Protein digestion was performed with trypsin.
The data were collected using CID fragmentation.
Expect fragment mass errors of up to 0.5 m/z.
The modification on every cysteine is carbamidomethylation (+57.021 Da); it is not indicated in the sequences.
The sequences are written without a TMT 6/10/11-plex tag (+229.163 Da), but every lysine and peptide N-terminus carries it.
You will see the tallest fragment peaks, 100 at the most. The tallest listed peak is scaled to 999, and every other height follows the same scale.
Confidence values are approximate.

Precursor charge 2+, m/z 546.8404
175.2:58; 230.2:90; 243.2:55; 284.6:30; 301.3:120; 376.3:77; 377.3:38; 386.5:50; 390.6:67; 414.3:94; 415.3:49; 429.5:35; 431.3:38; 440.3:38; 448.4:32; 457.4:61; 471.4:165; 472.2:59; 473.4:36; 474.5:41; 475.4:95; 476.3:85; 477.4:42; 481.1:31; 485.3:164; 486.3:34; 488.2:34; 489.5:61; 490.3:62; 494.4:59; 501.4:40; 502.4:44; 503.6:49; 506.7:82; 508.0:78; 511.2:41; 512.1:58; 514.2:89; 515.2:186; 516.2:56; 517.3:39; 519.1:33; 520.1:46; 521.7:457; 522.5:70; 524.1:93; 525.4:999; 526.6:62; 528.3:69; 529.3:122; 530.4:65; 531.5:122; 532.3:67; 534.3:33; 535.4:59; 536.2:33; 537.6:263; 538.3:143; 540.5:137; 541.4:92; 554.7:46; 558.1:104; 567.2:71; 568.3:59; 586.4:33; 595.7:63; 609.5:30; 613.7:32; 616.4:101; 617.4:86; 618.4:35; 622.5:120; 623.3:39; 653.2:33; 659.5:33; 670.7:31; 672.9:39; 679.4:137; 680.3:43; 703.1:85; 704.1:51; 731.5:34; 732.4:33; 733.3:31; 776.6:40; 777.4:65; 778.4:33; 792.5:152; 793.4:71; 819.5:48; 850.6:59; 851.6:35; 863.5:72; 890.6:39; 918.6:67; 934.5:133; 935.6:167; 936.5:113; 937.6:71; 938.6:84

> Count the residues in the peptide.
Length: 9 residues.

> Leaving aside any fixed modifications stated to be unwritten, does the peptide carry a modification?
None to report.

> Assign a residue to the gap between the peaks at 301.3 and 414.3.
Difference 113.0, in line with leucine or isoleucine (L/I) (residue mass 113.1).

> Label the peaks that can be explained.
175.2 = y1 | 301.3 = b1 | 414.3 = b2 | 471.4 = b3 | 472.2 = b3 13C | 525.4 = y5 | 526.6 = y5 13C | 622.5 = y6 | 623.3 = y6 13C | 679.4 = y7 | 680.3 = y7 13C | 792.5 = y8 | 793.4 = y8 13C | 819.5 = b7 | 918.6 = b8

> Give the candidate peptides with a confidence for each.
1. ALGPPPGVR: very likely, 95%